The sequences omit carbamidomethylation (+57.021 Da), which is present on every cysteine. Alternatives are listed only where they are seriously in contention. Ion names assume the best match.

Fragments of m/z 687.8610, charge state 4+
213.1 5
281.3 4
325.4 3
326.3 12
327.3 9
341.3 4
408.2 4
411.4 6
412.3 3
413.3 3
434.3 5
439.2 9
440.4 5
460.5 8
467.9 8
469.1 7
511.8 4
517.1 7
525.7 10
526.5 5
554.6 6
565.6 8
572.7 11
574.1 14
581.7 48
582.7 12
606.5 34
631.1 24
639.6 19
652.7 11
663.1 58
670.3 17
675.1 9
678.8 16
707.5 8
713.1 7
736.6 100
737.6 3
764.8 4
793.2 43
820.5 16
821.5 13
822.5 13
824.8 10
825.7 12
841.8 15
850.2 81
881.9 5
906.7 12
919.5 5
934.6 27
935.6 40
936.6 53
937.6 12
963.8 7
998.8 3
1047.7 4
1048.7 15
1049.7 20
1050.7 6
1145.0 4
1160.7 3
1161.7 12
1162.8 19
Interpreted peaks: 606.5: y10^2 | 663.1: y11^2 +I | 736.6: y12^2 +F | 793.2: y13^2 +L | 850.2: y14^2 +N | 906.7: y15^2 +I | 963.8: y16^2 +N | 525.7: b9^2 | 639.6: b11^2 +NL | 1048.7: b18^2 | 825.7: b21^3 +HQL | 919.5: b8-18
Putative peptide: LTHLEQTNINLFIGNWSNHQLQK, probability 90%
Intensity explained: 40%; Cleavages seen: 9 of 22; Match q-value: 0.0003; Protein: Staphostatin B (sspC, Q99V47); Species: Staphylococcus aureus

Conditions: The sample comes from Staphylococcus aureus subsp. aureus str. Newman. Sample conditions: strain: Newman; material: cells; medium: chemically defined medium without methionine; treatment: methionine addition after methionine deprivation; dose: 10 mM methionine. The peptides result from digestion with trypsin. MS2 resolution: low (0.5 m/z tolerance).